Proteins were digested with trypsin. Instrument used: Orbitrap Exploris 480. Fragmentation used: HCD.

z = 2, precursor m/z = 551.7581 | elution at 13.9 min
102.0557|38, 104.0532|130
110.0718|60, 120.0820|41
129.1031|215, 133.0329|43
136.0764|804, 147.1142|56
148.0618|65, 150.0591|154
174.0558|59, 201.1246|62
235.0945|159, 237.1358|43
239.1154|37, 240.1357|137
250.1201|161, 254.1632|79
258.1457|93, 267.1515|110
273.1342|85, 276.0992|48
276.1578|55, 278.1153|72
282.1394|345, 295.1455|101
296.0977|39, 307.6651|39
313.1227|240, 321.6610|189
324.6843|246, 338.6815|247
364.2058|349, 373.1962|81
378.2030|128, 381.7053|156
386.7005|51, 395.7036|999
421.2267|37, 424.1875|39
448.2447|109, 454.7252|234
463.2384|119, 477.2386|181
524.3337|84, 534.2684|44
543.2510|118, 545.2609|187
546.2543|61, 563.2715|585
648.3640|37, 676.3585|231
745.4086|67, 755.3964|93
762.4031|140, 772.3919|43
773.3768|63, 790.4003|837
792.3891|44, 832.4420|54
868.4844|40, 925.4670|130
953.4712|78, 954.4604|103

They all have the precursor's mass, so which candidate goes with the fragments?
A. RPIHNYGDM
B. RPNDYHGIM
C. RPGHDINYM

Answer: C
Per candidate, the matched b and y ions number 4 for A, 4 for B and 12 for C.

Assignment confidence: 0.90
Labelled peaks:
- imm. M, 104.0532
- imm. H, 110.0718
- imm. Y, 136.0764
- y1, 150.0591
- b2-NH3, 237.1358
- int. NY-CO, 250.1201
- b2, 254.1632
- b5-H2O²⁺, 273.1342
- int. NY, 278.1153
- b5²⁺, 282.1394
- y2, 313.1227
- b6²⁺, 338.6815
- b7-H2O²⁺, 386.7005
- b7²⁺, 395.7036
- b4, 448.2447
- b8²⁺, 477.2386
- precursor-NH3²⁺, 543.2510
- b5-H2O, 545.2609
- b5, 563.2715
- a6, 648.3640
- b6, 676.3585
- a7, 762.4031
- b7-H2O, 772.3919
- b7-NH3, 773.3768
- b7, 790.4003
- a8, 925.4670
- b8, 953.4712